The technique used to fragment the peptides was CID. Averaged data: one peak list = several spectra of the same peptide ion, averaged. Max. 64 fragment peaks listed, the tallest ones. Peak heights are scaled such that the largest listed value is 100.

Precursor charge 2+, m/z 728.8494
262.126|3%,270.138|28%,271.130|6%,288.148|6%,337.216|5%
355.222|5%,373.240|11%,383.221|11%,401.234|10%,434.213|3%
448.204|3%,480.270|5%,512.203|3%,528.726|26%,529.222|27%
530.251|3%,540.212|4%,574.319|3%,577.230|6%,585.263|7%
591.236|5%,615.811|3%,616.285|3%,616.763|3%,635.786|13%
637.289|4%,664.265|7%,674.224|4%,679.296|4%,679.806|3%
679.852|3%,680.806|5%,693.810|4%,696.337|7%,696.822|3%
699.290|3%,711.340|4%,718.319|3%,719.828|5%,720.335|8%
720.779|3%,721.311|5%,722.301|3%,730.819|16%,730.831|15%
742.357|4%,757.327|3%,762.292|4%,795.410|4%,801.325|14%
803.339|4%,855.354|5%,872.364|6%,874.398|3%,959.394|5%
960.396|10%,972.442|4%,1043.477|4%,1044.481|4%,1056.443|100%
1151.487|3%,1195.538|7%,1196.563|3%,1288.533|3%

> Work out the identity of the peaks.
b3-H2O 270.138 | b3 288.148 | a4 373.240 | b4-H2O 383.221 | b4 401.234 | y4 448.204 | b5-H2O 480.270 | y10^2 528.726 | y10^2+i 529.222 | y5 577.230 | y11^2 585.263 | y12^2 635.786 | y6 664.265 | y13^2 679.296 | y13^2+i 679.806 | p-H2O^2 719.828 | p-NH3^2 720.335 | y7 801.325 | y8-NH3 855.354 | y8 872.364 | y9 959.394 | y10 1056.443 | y11-H2O 1151.487 | b12 1195.538

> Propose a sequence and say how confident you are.
VSTIPSAHSEGEDK
Reliability: 0.99